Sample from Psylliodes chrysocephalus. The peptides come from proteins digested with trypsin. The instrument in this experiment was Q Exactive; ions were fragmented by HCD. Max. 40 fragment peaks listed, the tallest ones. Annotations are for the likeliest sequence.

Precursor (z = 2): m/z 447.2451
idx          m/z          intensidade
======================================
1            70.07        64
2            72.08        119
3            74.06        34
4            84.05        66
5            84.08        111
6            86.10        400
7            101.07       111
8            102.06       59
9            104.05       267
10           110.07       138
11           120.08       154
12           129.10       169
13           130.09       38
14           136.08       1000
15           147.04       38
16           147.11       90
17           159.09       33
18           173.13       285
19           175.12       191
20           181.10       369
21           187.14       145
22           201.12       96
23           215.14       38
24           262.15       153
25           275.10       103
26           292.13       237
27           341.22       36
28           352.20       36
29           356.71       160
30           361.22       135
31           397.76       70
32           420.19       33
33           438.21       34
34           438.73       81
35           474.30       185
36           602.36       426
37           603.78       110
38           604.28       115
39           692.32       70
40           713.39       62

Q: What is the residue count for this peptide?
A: Residue count: 7.

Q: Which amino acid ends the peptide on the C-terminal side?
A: R, arginine.

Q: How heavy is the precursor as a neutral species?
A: The neutral mass is 892.476 Da, from (m/z − 1.00728) × 2.

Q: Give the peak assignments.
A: y1+ at 175.12, y2+ at 262.15, y3+ at 361.22, y4+ at 474.30, y5+ at 602.36, b2+ at 292.13, b3+ at 420.19, y6-NH3+ at 713.39, y6-H2O++ at 356.71, b2-NH3+ at 275.10, imm. V at 72.08, imm. Q-NH3 at 84.05, imm. L/I at 86.10, imm. Q at 101.07, imm. Y at 136.08

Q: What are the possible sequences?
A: YQQLVSR 0.99

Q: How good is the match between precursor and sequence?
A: Computed m/z 447.2456, giving -1.1 ppm error.